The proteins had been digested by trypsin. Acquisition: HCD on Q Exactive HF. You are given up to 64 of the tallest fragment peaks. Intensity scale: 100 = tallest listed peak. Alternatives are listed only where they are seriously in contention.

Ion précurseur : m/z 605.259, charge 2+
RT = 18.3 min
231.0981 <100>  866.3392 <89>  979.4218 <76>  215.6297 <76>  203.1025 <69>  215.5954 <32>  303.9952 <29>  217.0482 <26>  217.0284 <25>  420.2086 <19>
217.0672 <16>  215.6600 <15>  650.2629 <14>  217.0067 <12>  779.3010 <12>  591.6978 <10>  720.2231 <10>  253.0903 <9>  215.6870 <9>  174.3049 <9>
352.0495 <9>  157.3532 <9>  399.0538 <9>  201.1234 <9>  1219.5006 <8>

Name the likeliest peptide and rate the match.
TEISEDDTGDK
Confidence: firm

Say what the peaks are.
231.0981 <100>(b2)  866.3392 <89>(y8)  979.4218 <76>(y9)  215.6297 <76>(unassigned)  203.1025 <69>(a2)  215.5954 <32>(unassigned)  303.9952 <29>(unassigned)  217.0482 <26>(unassigned)  217.0284 <25>(unassigned)  420.2086 <19>(y4)
217.0672 <16>(unassigned)  215.6600 <15>(unassigned)  650.2629 <14>(y6)  217.0067 <12>(unassigned)  779.3010 <12>(y7)  591.6978 <10>(unassigned)  720.2231 <10>(unassigned)  253.0903 <9>(unassigned)  215.6870 <9>(unassigned)  174.3049 <9>(unassigned)
352.0495 <9>(unassigned)  157.3532 <9>(unassigned)  399.0538 <9>(unassigned)  201.1234 <9>(int(IS))  1219.5006 <8>(unassigned)

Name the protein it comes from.
Receptor expression-enhancing protein 2 (REEP2, Q2KI30), residues 207 to 217.

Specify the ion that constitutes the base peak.
The peak at m/z 231.0981 belongs to b2, i.e. the first 2 residues (TE), charge 1+.